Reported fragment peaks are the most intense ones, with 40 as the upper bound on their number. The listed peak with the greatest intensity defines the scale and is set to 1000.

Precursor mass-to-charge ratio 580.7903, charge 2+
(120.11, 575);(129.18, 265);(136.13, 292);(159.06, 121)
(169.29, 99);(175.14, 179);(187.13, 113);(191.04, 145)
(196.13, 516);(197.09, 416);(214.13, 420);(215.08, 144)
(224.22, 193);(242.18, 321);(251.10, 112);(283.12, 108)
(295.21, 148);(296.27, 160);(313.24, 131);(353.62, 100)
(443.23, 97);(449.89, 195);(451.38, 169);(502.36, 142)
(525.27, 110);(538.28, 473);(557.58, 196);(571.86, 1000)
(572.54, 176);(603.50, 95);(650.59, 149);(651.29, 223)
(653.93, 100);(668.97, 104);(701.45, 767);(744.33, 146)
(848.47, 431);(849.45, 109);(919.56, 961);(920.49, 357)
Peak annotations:
175.14: y1 +R
451.38: y3 +FE
538.28: y4 +S
701.45: y5 +Y
848.47: y6 +F
919.56: y7 +A
242.18: b2 +QI
313.24: b3 +A
224.22: b2-H2O
295.21: b3-H2O
296.27: b3-NH3
443.23: b4-NH3
214.13: a2
571.86: parent-H2O^2
120.11: imm(F)
136.13: imm(Y)
849.45: y6 isotope
920.49: y7 isotope
First choice: QIAFYSFER
Certainty: confident
Alternatives: none in contention
Modified residues: none
Error: -0.1 ppm
Bonds covered: 6 of 8
Observed mass: 1159.566 Da
Order taken from the database: Q1-I2, F7-E8

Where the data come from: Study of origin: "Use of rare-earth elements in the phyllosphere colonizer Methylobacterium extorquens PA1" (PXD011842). Sample source (organism): Methylorubrum extorquens PA1. The enzyme used for digestion was trypsin. MS2 spectra: HCD, acquired on Orbitrap Fusion. MS2 resolution: low (0.5 m/z tolerance).